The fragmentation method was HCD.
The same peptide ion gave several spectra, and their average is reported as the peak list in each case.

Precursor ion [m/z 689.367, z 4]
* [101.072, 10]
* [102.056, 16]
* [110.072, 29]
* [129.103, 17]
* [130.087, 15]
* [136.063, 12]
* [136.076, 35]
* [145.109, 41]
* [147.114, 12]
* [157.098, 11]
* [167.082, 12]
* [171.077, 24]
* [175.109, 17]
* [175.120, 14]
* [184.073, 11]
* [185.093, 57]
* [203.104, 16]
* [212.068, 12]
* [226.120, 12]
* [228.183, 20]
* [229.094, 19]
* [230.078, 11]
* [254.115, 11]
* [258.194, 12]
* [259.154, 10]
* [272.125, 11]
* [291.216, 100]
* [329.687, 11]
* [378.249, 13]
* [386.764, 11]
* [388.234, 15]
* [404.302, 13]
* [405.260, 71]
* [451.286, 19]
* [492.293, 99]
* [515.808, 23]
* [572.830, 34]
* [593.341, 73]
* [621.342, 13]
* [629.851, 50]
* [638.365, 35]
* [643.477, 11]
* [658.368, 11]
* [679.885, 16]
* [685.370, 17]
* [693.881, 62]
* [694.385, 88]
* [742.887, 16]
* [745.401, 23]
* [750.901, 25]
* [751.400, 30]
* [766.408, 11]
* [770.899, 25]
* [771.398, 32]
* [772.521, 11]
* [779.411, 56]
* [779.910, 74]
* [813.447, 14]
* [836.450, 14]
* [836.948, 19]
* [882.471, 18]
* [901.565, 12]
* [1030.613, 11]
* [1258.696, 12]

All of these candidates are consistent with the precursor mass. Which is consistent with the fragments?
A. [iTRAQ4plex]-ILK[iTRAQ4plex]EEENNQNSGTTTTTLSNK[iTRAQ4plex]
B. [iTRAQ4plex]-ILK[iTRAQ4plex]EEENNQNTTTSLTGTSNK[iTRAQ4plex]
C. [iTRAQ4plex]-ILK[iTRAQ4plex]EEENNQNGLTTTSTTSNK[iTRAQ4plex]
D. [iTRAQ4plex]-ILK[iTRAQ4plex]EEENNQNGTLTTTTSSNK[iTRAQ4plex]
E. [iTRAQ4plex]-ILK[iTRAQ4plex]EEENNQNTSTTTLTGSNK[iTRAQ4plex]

Final answer: C, [iTRAQ4plex]-ILK[iTRAQ4plex]EEENNQNGLTTTSTTSNK[iTRAQ4plex]. Ion matches (b and y): 16 for A, 18 for B, 20 for C, 18 for D and 16 for E.

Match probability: 99%
Annotation: 101.072 is imm(Q), 102.056 is imm(E), 145.109 is tag ion, 175.109 is internal TT-CO, 185.093 is internal TT-H2O, 203.104 is internal TT, 229.094 is internal NN, 258.194 is b1, 291.216 is y1, 378.249 is b4-NH3++, 386.764 is b4++, 388.234 is y2-NH3, 405.260 is y2, 451.286 is b5++, 492.293 is y3, 515.808 is b6++, 572.830 is b7++, 593.341 is y4, 621.342 is b8-NH3++, 629.851 is b8++, 643.477 is b3, 685.370 is b9-NH3++, 693.881 is b9++, 694.385 is y5, 750.901 is b10++, 751.400 is b10++ iso1, 770.899 is b11-NH3++, 771.398 is b11-NH3++ iso1, 772.521 is b4, 779.411 is b11++, 779.910 is b11++ iso1, 882.471 is y7, 901.565 is b5, 1030.613 is b6, 1258.696 is b8